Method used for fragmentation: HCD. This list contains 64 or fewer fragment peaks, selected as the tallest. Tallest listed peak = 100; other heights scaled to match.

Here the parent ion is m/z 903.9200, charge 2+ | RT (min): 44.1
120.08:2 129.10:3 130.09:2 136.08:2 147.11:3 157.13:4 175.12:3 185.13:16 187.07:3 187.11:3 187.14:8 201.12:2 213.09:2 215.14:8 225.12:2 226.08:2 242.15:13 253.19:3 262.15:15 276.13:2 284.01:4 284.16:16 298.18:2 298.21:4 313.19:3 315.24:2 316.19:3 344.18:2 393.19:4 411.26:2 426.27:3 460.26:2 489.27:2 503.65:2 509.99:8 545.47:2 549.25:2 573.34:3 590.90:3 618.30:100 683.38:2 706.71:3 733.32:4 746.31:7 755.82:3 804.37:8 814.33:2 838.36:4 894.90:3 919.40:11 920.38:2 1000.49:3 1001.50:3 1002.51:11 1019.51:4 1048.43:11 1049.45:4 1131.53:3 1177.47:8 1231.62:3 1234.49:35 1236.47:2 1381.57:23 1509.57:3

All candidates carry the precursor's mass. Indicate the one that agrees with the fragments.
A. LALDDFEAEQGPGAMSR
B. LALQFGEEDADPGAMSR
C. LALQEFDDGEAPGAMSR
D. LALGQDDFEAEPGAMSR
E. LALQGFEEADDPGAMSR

Best fit: B
b and y ions matched in the spectrum: 7 for A, 15 for B, 8 for C, 6 for D and 12 for E.

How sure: 99%
Ions assigned: [(618.30, "y6+"), (1234.49, "y12+"), (1381.57, "y13+"), (185.13, "b2+"), (262.15, "y2+"), (242.15, "internal LQ"), (1048.43, "y10+"), (919.40, "y9+"), (804.37, "y8+"), (1177.47, "y11+"), (746.31, "y14-H2O++"), (157.13, "a2+"), (733.32, "y7+"), (393.19, "y3+"), (838.36, "y16-H2O++"), (298.21, "b3+"), (313.19, "internal ALQ"), (175.12, "y1+"), (426.27, "b4+"), (573.34, "b5+"), (187.07, "internal GE"), (894.90, "precursor-H2O++"), (276.13, "internal QF"), (120.08, "F immonium"), (460.26, "internal ALQF"), (213.09, "internal DP")]